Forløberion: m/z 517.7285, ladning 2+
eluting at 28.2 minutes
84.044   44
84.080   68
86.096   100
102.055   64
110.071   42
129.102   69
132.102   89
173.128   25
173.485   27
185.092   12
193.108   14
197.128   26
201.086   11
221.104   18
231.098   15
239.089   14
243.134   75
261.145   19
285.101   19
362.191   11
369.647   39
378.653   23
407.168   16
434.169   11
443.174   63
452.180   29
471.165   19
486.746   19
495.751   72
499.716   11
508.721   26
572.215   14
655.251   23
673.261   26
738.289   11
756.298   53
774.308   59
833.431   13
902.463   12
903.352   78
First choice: HM(ox)ADTTTEL
P(correct): 0.99
PTMs: oxidation on M2
Calculated monoisotopic mass: 1033.4386 Da
Error: +3.7 ppm
Matched intensity: 67%
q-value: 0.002
Protein match: SNF-related serine/threonine-protein kinase (SNRK, Q9NRH2)
Position in protein: 710-718
Annotated peaks: L/I immonium = 86.10; y_1 = 132.10; b_8 = 903.35; y_2-H2O = 243.13; E immonium = 102.06; b_8-H2O²⁺ = 443.17; b_7 = 774.31; b_7-H2O = 756.30; E-H2O immonium = 84.04; H immonium = 110.07; b_8²⁺ = 452.18; p-H2O²⁺ = 508.72; b_6 = 673.26; b_7-H2O²⁺ = 378.65; b_6-H2O = 655.25; y_2 = 261.15; b_4 = 471.17; b_2 = 285.10; b_2-CH4SO = 221.10; b_4-CH4SO = 407.17; TE internal = 231.10; b_5 = 572.22; y_3 = 362.19

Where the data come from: Sample origin: Homo sapiens. Sample conditions: run type: fraction series; strain: SK-N-MC expressing HLA-A*02:01; material: cells; health: Ewing sarcoma; treatment: interferon gamma; dose: 100 IU/mL; time: 24 h; extract: HLA class I peptides (bb7.2 immunoprecipitation); fraction: 2. Take into account that no protease digestion was applied to these peptides. Precursors were fragmented using HCD; instrument: Orbitrap Fusion.